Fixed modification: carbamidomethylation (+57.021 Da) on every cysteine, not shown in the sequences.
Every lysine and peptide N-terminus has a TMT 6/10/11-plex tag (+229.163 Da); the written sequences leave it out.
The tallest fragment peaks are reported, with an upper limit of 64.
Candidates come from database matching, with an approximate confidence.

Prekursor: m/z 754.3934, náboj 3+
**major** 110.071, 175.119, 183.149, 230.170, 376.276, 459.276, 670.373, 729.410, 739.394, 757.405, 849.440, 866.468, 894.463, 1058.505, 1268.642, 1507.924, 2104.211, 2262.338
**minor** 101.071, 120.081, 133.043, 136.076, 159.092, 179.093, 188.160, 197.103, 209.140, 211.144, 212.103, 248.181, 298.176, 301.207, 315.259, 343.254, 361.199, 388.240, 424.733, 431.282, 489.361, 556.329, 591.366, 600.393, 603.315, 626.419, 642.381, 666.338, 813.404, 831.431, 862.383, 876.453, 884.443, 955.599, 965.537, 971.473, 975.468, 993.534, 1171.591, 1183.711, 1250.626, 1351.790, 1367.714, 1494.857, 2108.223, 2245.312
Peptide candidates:
1. ASAPNSHVPLSSAFFASWR (high, 99%)
Mods: only the fixed ones
Chemical formula: C101[13C]4H154N27[15N]O28
Error: -0.4 ppm
Share of listed intensity explained: 77%
Protein: Eosinophil peroxidase (EPX, P11678)
Position in protein: 490-508
Observed mass: 2260.158 Da
Residues the ladder does not order: F15-S17
What each peak is: imm H 110.07, imm F 120.08, imm W 159.09, y1+ 175.12, internal PL-CO 183.15, internal PL 211.14, internal PN 212.10, intact tag 230.17, internal PLS 298.18, b1+ 301.21, y2+ 361.20, b2+ 388.24, a3+ 431.28, b3+ 459.28, b4+ 556.33, internal PLSSAF 603.32, a5+ 642.38, y5+ 666.34, b5+ 670.37, a6+ 729.41, b6-H2O+ 739.39, b6+ 757.41, y6+ 813.40, a7+ 866.47, b7-H2O+ 876.45, y7+ 884.44, b7+ 894.46, a8+ 965.54, y8+ 971.47, b8+ 993.53, y9+ 1058.51, y10+ 1171.59, y11-H2O+ 1250.63, y11+ 1268.64, y12+ 1367.71

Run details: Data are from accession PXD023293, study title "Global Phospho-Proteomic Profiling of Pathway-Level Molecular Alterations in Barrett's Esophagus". The sample was sourced from Homo sapiens. Sample details: material: esophageal biopsy; multiplexed: Barrett's esophagus, paired adjacent normal and non-Barrett's control biopsies. Protein cleavage by trypsin. Spectra were acquired on Q Exactive HF-X. Fragments with a clear isotope pattern were recalculated as singly charged ions.